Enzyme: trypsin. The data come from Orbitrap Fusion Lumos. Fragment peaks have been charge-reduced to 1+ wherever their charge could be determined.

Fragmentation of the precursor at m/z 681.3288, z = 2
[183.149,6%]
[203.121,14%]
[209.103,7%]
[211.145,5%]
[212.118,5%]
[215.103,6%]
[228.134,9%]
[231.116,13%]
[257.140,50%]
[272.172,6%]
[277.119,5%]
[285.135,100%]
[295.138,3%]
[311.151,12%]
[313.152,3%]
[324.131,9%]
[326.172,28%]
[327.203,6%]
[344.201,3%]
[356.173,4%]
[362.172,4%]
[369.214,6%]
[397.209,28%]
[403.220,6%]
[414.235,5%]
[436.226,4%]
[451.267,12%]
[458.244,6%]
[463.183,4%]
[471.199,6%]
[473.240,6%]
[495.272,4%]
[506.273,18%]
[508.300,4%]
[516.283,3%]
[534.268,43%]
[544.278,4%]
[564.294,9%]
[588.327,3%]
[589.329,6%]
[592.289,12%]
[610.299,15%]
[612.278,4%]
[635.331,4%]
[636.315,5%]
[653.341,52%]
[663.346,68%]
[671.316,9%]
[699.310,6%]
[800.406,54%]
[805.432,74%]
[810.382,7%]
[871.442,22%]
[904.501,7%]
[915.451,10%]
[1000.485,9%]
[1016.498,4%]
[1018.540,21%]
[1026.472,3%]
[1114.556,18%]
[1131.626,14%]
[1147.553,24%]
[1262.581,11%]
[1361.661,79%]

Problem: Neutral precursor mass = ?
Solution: The calculation (m/z − 1.00728) × 2 returns 1360.643 Da.

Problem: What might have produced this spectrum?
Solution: VDFEAHPDYIR
ID confidence: 99%
Other contenders: none close

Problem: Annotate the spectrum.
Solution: y5 (663.346), y6 (800.406), y9 (1147.553), y7 (871.442), y3 (451.267), y10 (1262.581), y8 (1000.485), a6 (671.316), b6 (699.310), b2 (215.103), y7++ (436.226), b3 (362.172), internal-DFEA (463.183)

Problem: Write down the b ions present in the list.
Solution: b2, b3 and b6.